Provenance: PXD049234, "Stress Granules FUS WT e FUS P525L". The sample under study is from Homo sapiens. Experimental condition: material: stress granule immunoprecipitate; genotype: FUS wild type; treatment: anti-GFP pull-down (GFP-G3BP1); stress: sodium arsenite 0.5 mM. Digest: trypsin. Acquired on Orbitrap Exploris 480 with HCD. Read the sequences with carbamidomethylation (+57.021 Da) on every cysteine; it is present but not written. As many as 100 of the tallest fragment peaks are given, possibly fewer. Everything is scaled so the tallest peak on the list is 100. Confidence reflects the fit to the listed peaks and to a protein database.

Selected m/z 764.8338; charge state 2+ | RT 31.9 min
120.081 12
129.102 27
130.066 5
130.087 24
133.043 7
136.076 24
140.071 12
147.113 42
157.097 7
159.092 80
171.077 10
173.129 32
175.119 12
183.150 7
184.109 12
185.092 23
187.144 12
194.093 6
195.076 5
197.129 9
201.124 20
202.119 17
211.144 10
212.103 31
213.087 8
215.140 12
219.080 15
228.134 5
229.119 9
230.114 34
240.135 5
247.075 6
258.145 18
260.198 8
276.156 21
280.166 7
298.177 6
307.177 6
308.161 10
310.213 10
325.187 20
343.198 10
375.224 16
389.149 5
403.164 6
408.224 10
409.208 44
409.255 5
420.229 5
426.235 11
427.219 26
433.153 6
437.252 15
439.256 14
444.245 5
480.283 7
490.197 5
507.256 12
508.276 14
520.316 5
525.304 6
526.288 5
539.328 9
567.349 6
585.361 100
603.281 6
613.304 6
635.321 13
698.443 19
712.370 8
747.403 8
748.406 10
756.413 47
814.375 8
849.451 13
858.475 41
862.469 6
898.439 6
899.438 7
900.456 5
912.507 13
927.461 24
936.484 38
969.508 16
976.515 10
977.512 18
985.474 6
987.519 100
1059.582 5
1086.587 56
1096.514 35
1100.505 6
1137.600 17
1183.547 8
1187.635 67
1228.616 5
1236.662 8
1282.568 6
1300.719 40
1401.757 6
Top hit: DMWCSTLQSCLK
Confidence: 0.99
Mods: only the fixed ones; Chemical formula: C63H101N17O21S3; Calculated monoisotopic mass: 1527.6520 Da; Precursor error: +0.7 ppm; Share of listed intensity explained: 20%; Backbone bonds with an ion: 10 of 11; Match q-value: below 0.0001; Protein: Arf-GAP with Rho-GAP domain, ANK repeat and PH domain-containing protein 3 (ARAP3, Q8WWN8); Residues: 368-379; Neutral mass: 1527.653 Da; Order not shown by the fragments: D1-M2
Fragment annotation:
  147.113 y1
  260.198 y2
  420.229 y3
  507.256 y4
  635.321 y5
  748.406 y6
  849.451 y7
  936.484 y8
  1096.514 y9
  247.075 b2
  433.153 b3
  129.102 y1-H2O
  130.087 y1-NH3
  219.080 a2
  133.043 imm C(cam)
  159.092 imm W
Likely also present: QTLTVECLPLVEK, charge 2, m/z 765.41; its peaks: b2 230.114, y2 276.156, b3 343.198, y3 375.224, b4 444.245, y5 585.361, y6 698.443, y7 858.475, y8 987.519, y9 1086.587, y10 1187.635, y11 1300.719